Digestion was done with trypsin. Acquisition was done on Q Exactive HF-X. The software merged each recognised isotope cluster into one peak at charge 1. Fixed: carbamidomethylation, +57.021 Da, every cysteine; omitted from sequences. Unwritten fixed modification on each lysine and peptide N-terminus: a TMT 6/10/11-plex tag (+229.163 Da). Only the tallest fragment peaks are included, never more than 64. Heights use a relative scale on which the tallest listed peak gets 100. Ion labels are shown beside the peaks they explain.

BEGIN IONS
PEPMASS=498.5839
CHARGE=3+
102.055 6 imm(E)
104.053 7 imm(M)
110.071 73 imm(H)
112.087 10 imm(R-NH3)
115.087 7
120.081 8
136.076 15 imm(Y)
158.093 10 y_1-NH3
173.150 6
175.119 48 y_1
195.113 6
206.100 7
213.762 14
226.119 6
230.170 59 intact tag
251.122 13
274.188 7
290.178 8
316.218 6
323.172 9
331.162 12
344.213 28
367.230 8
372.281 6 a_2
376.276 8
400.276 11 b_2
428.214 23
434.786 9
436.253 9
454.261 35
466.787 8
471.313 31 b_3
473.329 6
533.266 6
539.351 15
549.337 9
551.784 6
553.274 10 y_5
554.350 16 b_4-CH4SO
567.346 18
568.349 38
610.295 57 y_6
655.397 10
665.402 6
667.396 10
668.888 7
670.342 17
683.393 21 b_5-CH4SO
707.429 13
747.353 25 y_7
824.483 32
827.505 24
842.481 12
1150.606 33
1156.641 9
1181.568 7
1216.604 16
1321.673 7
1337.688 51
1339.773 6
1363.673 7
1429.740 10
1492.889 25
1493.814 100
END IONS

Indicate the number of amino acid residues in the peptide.
12 residues long.

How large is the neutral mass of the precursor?
First m/z − 1.00728, then × 3: 1492.730 Da.

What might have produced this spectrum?
GLAM[Oxidation]EHGGSYAR - 99%

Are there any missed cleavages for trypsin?
No missed cleavages.

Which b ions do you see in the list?
b2 and b3.

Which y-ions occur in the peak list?
y1, y5, y6 and y7.